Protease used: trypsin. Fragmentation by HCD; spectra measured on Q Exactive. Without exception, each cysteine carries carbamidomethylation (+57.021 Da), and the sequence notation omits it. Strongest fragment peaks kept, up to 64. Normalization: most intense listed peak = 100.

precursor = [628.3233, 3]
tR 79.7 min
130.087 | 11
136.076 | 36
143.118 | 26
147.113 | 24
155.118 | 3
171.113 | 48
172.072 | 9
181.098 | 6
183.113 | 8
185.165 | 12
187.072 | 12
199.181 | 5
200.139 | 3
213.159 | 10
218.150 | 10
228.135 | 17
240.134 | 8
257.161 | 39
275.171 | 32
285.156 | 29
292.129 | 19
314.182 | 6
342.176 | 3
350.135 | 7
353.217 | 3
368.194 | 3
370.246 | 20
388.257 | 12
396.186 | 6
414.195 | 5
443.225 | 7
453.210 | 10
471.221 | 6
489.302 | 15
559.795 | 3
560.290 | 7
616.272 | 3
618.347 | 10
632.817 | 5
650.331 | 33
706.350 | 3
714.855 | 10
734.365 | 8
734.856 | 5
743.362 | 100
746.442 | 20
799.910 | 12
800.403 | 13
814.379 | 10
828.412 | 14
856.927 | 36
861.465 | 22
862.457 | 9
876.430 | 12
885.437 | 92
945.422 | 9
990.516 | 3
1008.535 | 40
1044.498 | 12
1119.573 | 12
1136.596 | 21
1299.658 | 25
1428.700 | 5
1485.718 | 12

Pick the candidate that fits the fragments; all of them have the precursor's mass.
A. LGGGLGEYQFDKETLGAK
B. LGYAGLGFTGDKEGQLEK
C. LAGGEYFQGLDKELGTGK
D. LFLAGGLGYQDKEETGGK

A, which is LGGGLGEYQFDKETLGAK. Matches (b and y ions) = 23 for A, 4 for B, 2 for C and 2 for D.

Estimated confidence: 0.99
Peak annotations: y1 (147.113), y2 (218.150), y3 (275.171), y4 (388.257), y5 (489.302), y6 (618.347), y7 (746.442), y8 (861.465), y9 (1008.535), y10 (1136.596), y11 (1299.658), y11++ (650.331), y12 (1428.700), y12++ (714.855), y13 (1485.718), y13++ (743.362), y14++ (799.910), y15++ (828.412), y16++ (856.927), y17++ (885.437), b2 (171.113), b3 (228.135), b4 (285.156), y1-NH3 (130.087), y3-H2O (257.161), y4-H2O (370.246), y9-H2O (990.516), y10-NH3 (1119.573), y10-H2O++ (559.795), y10-NH3++ (560.290), y13-H2O++ (734.365), y13-NH3++ (734.856), y17-H2O++ (876.430), a2 (143.118), a3 (200.139), internal-GGG (172.072), internal-GE (187.072), internal-YQ (292.129), internal-GEY (350.135), imm Y (136.076)